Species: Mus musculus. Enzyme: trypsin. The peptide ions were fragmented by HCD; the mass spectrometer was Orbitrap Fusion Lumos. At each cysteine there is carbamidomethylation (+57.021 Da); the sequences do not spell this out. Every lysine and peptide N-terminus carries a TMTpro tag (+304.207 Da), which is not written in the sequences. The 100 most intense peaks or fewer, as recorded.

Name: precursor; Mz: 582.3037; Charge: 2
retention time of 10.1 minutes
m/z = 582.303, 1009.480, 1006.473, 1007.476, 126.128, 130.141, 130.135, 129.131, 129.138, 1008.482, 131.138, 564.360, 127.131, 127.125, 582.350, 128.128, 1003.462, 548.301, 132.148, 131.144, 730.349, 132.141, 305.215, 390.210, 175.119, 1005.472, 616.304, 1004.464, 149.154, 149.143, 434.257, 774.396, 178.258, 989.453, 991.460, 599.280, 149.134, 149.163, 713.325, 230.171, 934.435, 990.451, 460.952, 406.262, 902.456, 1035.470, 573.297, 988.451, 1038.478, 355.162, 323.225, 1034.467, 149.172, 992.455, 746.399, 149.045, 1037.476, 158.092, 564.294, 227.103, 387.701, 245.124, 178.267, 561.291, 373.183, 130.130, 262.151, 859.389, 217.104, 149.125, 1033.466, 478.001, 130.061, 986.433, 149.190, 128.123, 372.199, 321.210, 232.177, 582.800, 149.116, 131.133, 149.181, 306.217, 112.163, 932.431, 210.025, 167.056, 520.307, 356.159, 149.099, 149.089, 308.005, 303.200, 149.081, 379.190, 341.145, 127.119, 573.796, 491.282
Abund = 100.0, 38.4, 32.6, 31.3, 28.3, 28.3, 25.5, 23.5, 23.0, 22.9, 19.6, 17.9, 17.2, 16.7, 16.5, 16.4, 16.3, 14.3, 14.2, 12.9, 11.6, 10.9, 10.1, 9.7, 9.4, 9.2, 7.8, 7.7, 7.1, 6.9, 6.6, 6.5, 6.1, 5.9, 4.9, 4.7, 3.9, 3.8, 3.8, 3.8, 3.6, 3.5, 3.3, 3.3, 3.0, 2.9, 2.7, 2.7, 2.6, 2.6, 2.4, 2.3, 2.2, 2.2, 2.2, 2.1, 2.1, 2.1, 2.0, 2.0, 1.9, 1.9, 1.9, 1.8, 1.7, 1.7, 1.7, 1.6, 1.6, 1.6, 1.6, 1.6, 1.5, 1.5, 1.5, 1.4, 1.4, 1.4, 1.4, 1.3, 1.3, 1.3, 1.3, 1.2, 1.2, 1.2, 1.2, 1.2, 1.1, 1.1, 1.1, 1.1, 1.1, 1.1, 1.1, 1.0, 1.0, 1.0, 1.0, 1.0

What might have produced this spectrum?
ENPEQSR (prob. 98%)

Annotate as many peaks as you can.
126.128 reporter ion, 127.119 reporter ion, 127.125 reporter ion, 127.131 reporter ion, 128.123 reporter ion, 128.128 reporter ion, 129.131 reporter ion, 129.138 reporter ion, 130.130 reporter ion, 130.135 reporter ion, 130.141 reporter ion, 131.133 reporter ion, 131.138 reporter ion, 131.144 reporter ion, 132.141 reporter ion, 132.148 reporter ion, 158.092 y1-NH3, 175.119 y1, 245.124 y2-NH3, 262.151 y2, 305.215 cleaved tag, 306.217 cleaved tag M+1, 341.145 internal NPE, 355.162 internal PEQ, 372.199 y3-H2O, 373.183 y3-NH3, 390.210 y3, 406.262 a1, 434.257 b1, 520.307 a2, 548.301 b2, 573.297 parent-H2O^2, 573.796 parent-H2O^2 M+1, 582.303 parent^2, 582.800 parent^2 M+1, 599.280 y5-NH3, 616.304 y5, 713.325 y6-NH3, 730.349 y6, 746.399 a4, 774.396 b4, 902.456 b5

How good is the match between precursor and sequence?
The calculated m/z equals 582.3024; accordingly, the error equals +2.2 ppm.

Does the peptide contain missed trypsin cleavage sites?
None.

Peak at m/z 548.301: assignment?
m/z 548.301, ion b2, the first 2 residues (EN), charge 1+.

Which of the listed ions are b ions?
b1, b2, b4 and b5.